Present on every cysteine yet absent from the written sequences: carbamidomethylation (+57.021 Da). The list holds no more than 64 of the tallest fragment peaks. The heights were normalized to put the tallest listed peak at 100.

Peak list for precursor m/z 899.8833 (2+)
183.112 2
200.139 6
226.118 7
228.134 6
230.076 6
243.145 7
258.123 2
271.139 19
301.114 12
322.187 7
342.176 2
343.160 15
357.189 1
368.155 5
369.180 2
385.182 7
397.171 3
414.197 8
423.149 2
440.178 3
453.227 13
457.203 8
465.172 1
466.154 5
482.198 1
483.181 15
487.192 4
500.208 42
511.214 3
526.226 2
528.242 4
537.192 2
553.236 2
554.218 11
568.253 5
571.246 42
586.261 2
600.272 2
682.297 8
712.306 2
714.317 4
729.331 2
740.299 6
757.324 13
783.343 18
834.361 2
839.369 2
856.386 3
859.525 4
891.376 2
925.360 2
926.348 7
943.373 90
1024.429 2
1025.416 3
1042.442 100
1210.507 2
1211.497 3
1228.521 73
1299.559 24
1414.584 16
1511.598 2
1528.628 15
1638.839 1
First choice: [Carbamyl]-NINDAWVCTNDMFR (99%)
Formula: C75H111N23O25S2 | Monoisotopic mass: 1797.7563 Da | Precursor error: -2.4 ppm | Intensity explained: 91% | Backbone bonds with an ion: 11 of 13 | Protein match: Nuclear transport factor 2 (NUTF2, P61970) | Residues: 107-120 | Protein's organism: Homo sapiens | Measured neutral mass: 1797.752 Da
Annotated peaks: y8 (1042.442), y7 (943.373), y9 (1228.521), b4 (500.208), b5 (571.246), y10 (1299.559), b2 (271.139), y6 (783.343), y11 (1414.584), y12 (1528.628), b4-NH3 (483.181), int. IND (343.160), b6 (757.324), y3 (453.227), int. NDA (301.114), b5-NH3 (554.218), y5 (682.297), int. INDA (414.197), y7-NH3 (926.348), a2 (243.145), y2 (322.187), b3 (385.182), int. IN (228.134), int. ND (230.076), int. IN-CO (200.139), b6-NH3 (740.299), y4 (568.253), b3-NH3 (368.155), int. NDAW (487.192), y9-NH3 (1211.497), b7 (856.386), y8-NH3 (1025.416), y12-NH3 (1511.598), b5-H2O (553.236), y7-H2O (925.360), a6 (729.331), precursor-NH3++ (891.376), y8-H2O (1024.429), int. AW (258.123), b7-NH3 (839.369), y9-H2O (1210.507), b4-H2O (482.198), a3 (357.189)

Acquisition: Taxonomy: Homo sapiens. Cleaved with trypsin. The fragments were produced by HCD.